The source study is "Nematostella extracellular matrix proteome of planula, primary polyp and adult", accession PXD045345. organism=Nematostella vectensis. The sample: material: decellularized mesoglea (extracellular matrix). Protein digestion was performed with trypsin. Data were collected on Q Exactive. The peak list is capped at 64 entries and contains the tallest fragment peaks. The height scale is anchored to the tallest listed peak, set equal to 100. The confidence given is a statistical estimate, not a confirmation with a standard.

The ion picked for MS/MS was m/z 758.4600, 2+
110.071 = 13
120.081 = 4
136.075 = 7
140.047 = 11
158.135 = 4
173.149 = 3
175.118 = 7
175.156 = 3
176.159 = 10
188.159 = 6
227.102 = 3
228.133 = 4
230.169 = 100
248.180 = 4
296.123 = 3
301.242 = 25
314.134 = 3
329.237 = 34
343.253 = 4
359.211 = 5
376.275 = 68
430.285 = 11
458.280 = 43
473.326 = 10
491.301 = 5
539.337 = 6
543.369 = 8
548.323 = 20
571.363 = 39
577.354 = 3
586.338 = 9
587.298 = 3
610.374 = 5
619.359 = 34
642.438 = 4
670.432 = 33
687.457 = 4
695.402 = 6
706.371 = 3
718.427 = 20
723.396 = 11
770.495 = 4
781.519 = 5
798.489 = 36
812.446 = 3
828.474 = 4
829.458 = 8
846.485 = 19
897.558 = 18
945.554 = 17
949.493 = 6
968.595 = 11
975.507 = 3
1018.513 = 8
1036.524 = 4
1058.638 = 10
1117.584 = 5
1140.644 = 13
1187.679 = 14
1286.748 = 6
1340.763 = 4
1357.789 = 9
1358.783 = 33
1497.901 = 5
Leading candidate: [+229.1629]-VELVQVAGDK[+229.1629] - very strong
Mods: a TMT 6/10/11-plex tag on the N-terminus and a TMT 6/10/11-plex tag on K10
Chemical formula: C62[13C]8H120N14[15N]2O20
Cleavages seen: 9 of 9
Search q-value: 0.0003
Labelled peaks: 376.275 y1, 491.301 y2, 548.323 y3, 619.359 y4, 718.427 y5, 846.485 y6, 945.554 y7, 1058.638 y8, 1187.679 y9, 329.237 b1, 458.280 b2, 571.363 b3, 670.432 b4, 798.489 b5, 897.558 b6, 968.595 b7, 1140.644 b9, 828.474 y6-H2O, 829.458 y6-NH3, 301.242 a1, 430.285 a2, 543.369 a3, 642.438 a4, 770.495 a5, 228.133 internal-VQ, 230.169 whole tag